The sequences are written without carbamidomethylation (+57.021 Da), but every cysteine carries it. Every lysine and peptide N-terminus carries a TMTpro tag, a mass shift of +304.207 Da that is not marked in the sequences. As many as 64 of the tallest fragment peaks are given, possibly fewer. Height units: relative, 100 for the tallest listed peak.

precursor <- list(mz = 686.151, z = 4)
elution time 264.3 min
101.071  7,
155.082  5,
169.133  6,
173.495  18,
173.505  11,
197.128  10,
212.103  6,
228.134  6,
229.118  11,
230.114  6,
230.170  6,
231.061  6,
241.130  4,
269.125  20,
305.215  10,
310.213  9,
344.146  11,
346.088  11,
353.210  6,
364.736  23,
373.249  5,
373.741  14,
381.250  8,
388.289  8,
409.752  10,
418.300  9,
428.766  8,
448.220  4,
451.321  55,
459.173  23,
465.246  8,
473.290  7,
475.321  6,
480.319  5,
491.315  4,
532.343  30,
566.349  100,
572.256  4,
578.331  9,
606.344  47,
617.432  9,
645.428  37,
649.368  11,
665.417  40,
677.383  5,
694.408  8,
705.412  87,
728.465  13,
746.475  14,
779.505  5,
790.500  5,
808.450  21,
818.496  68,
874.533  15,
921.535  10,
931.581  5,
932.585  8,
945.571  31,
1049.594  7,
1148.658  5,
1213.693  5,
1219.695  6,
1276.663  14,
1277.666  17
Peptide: LGGLTQAPGNPVLAVQINQDK (99%)
PTMs: only the fixed ones
Calculated mass: 2740.5733 Da
Intensity explained: 47%
Backbone bonds with an ion: 16 of 20
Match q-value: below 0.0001
Taxon: Mus musculus
Precursor neutral mass: 2740.575 Da
Order taken from the database: P8-N10, P11-L13
Explained peaks:
  101.071 immonium Q
  228.134 GGL internal
  269.125 PGN internal
  305.215 tag ion
  310.213 PVL internal
  381.250 PVLA internal
  418.300 b(1)
  451.321 y(1)
  465.246 PGNPV internal
  475.321 b(2)
  480.319 PVLAV internal
  532.343 b(3)
  566.349 y(2)
  578.331 PGNPVL internal
  617.432 a(4)
  645.428 b(4)
  677.383 y(3)-NH3
  694.408 y(3)
  728.465 b(5)-H2O
  746.475 b(5)
  808.450 y(4)
  874.533 b(6)
  921.535 y(5)
  945.571 b(7)
  1049.594 y(6)
  1148.658 y(7)
  1213.693 b(10)
  1219.695 y(8)
Probable co-eluting peptide: SVDVILDDDLVDK [z=3] - b(2) 491.315, b(3) 606.344, y(3) 665.417, b(4) 705.412, b(5) 818.496, b(6) 931.581, b(9) 1276.663

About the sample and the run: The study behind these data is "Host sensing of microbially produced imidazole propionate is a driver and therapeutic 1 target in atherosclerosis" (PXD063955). The sample was sourced from Mus musculus. The proteins had been digested by trypsin. Instrument: Orbitrap Fusion (fragmentation by HCD).